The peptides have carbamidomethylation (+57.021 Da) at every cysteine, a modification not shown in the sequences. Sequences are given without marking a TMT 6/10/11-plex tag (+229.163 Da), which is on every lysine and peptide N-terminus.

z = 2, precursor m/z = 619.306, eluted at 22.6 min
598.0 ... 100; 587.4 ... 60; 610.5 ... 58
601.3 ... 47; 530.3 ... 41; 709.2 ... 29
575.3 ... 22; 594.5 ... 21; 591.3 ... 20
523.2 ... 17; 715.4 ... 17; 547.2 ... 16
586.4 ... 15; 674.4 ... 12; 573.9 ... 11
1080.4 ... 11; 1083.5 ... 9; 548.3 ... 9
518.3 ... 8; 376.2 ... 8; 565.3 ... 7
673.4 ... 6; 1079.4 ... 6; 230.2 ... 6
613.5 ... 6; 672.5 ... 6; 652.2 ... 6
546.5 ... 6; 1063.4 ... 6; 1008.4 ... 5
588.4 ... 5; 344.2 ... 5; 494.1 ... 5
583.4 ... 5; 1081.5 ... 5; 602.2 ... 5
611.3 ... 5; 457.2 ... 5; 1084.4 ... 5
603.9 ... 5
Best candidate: NLEEGGSM(ox)R
Confidence in the match: 90%
Modified residues: oxidation on M8 | Elemental formula: C46[13C]4H85N14[15N]O19S | Calculated monoisotopic mass: 1236.5971 Da | Matched intensity: 20% | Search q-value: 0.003 | Neutral mass: 1236.597 Da | Order not fixed by the main ion series: G5-M8
Peak labels: 344.2 = b1, 457.2 = b2, 523.2 = y5, 586.4 = b3, 610.5 = parent-H2O++, 652.2 = y6, 715.4 = b4, 1063.4 = b8

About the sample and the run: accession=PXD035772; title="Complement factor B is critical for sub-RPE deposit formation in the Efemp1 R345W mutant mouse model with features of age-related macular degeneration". Derived from Mus musculus. Peptides were produced with trypsin as the protease. Fragment spectra were generated by CID and measured on Orbitrap Fusion Lumos. Low-resolution MS/MS; allow 0.5 m/z on fragment masses.